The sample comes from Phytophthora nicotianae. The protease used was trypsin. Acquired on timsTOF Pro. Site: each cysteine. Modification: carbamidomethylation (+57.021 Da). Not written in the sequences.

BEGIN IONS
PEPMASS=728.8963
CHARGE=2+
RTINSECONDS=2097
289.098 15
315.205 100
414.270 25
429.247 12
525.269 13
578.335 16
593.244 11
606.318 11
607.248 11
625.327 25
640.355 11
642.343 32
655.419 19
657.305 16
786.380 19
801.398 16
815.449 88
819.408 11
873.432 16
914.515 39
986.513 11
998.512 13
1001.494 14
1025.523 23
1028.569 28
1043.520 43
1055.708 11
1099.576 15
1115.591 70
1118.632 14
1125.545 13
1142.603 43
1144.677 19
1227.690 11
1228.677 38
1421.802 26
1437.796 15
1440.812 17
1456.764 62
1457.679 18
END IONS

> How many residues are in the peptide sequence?
A total of 13 residues.

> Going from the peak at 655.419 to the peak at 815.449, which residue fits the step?
The interval measures 160.030 and matches cysteine (C) with carbamidomethylation, residue mass 160.031.

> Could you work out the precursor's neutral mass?
The value is 1455.778 Da, the product of (m/z − 1.00728) and 2.

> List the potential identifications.
N[Deamidated]ILSNVCQLVPAK [confident, 98%]

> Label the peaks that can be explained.
internal CQ (289.098); y3 (315.205); y4 (414.270); b5-H2O (525.269); y11-NH3 2+ (606.318); b6-NH3 (625.327); b6 (642.343); y6 (655.419); y7 (815.449); y8 (914.515); b9-H2O (1025.523); y9 (1028.569); b9 (1043.520); y10 (1115.591); b10-NH3 (1125.545); b10 (1142.603); y11 (1228.677)

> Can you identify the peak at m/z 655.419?
The ion observed at m/z 655.419 is y6. It represents the last 6 residues (QLVPAK), charge 1+.